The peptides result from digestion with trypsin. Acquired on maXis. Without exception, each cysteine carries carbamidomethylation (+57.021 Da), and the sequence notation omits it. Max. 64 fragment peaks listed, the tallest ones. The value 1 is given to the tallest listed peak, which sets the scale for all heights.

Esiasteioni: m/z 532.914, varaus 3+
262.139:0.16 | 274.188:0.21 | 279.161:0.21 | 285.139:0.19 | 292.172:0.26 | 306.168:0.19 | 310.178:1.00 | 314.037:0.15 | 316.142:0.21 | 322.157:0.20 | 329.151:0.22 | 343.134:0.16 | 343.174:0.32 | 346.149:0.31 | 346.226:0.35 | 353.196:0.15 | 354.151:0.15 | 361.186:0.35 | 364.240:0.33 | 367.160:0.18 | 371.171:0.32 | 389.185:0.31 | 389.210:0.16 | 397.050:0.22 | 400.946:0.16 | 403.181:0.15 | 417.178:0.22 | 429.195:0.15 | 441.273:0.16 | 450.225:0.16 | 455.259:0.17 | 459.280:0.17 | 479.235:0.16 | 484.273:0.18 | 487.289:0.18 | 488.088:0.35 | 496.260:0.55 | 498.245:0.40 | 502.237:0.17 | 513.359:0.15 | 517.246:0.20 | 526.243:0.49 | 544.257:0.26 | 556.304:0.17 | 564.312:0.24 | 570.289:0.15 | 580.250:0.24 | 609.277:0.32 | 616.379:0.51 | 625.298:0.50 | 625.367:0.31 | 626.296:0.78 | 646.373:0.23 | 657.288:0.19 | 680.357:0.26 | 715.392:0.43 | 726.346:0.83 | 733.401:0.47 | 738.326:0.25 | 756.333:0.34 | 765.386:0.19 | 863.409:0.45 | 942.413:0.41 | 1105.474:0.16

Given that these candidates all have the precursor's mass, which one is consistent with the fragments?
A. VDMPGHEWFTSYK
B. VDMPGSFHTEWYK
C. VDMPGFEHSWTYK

B - VDMPGSFHTEWYK.

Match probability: 99%
Identified fragments: y2 (310.178), y5 (726.346), y10^2+ (626.296), y3 (496.260), y4 (625.298), int. PGSFH (526.243), y6 (863.409), b3 (346.149), int. PGSF (389.185), int. TEW (417.178), y3-17 (479.235)